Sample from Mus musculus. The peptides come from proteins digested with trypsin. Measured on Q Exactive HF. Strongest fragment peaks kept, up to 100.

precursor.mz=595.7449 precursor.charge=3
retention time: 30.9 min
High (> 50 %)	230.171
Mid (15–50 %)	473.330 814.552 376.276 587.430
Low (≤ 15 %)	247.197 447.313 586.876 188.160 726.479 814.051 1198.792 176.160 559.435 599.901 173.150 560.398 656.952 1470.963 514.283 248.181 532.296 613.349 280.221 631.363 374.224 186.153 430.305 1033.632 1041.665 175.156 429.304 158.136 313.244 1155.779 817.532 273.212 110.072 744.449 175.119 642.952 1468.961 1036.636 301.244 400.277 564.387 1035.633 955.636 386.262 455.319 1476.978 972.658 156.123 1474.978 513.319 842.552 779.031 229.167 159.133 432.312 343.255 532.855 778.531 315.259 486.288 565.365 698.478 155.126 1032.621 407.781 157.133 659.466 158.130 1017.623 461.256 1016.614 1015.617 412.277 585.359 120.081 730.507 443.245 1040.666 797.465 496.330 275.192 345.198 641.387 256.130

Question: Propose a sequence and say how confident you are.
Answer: [TMT6plex]-K[TMT6plex]PSALK[TMT6plex]PK[TMT6plex]
P(correct): 99%

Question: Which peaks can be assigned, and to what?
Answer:
intact tag 230.171
y1 376.276
b3^2 386.262
y2-H2O 455.319
y2 473.330
a1 559.435
b1 587.430
y7^2 599.901
b6^2 656.952
a4 814.552
b4 842.552
b5 955.636
y7 1198.792

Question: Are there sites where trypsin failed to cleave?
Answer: No missed sites.

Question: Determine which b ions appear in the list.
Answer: b1, b3, b4, b5 and b6.

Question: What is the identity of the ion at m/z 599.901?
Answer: The ion at m/z 599.901 is y7^2, corresponding to the last 7 residues (PSALKPK), charge 2+.